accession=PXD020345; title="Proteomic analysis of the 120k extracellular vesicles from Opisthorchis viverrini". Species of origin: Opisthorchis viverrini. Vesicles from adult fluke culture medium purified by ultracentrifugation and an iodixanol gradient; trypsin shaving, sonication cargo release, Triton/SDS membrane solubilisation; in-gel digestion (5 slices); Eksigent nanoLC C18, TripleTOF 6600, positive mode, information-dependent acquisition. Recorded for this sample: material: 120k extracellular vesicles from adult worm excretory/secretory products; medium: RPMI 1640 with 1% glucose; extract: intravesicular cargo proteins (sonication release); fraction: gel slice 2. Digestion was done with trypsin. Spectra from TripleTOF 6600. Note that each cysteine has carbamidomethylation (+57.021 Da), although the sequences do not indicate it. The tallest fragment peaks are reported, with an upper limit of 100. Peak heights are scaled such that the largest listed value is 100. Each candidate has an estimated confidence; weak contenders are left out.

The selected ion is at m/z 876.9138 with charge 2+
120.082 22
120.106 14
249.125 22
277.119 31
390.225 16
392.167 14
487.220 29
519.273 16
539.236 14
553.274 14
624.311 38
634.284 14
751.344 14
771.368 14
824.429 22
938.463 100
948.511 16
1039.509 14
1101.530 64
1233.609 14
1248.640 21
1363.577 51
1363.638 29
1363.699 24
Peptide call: EFIDFYNSIAYTNR [0.99]
Formula: C81H113N19O25 | Theoretical neutral mass: 1751.8155 Da | Precursor mass error: -1.4 ppm | Intensity explained: 61% | Protein: Innexin (inx, A0A1S8WYC1) | Residues: 5-18 | Taxon: Opisthorchis viverrini | Precursor neutral mass: 1751.813 Da
Assigned peaks:
mz,ion
120.082,Imm-F
249.125,a2
277.119,b2
487.220,b4-H2O
553.274,y4
624.311,y5
634.284,b5-H2O
824.429,y7
938.463,y8
1101.530,y9
1363.638,b11